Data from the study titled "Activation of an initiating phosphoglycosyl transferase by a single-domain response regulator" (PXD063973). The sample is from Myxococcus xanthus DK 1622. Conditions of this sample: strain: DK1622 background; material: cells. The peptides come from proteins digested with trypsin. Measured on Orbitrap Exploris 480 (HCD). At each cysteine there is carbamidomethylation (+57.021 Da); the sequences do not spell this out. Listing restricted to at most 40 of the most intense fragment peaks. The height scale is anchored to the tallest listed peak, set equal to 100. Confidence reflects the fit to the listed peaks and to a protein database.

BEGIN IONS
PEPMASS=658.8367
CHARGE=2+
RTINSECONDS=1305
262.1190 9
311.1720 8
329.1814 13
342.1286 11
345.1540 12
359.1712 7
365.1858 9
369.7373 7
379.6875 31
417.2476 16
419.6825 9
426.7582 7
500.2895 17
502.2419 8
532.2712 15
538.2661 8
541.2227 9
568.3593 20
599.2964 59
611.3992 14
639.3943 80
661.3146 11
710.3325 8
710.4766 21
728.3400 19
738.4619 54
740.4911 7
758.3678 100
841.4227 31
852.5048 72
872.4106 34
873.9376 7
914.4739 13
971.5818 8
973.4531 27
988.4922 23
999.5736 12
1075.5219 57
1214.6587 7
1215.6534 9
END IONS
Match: AAVSFLEPHMSK
Estimated confidence: confident
Elemental formula: C59H93N15O17S; Backbone bonds with an ion: 7 of 11; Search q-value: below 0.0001; Source protein: Methionine synthase (metH, Q1DAW7); Position in protein: 690-701; Precursor neutral mass: 1315.659 Da; Order not shown by the fragments: A1-V3, M10-K12
Peak labels: 599.2964 y5; 1075.5219 y9; 841.4227 y7; 988.4922 y8; 728.3400 y6; 329.1814 b4; 365.1858 y3; 710.3325 y6-H2O; 311.1720 b4-H2O; 502.2419 y4; 538.2661 y9++
Probably mixed in: RLLAGGAVNFTNPEDAQAK, charge 3, m/z 658.01; its peaks: 417.2476 y4; 532.2712 y5; 568.3593 b6; 639.3943 b7; 661.3146 y6; 738.4619 b8; 758.3678 y7; 852.5048 b9; 872.4106 y8; 973.4531 y9; 999.5736 b10; 1214.6587 b12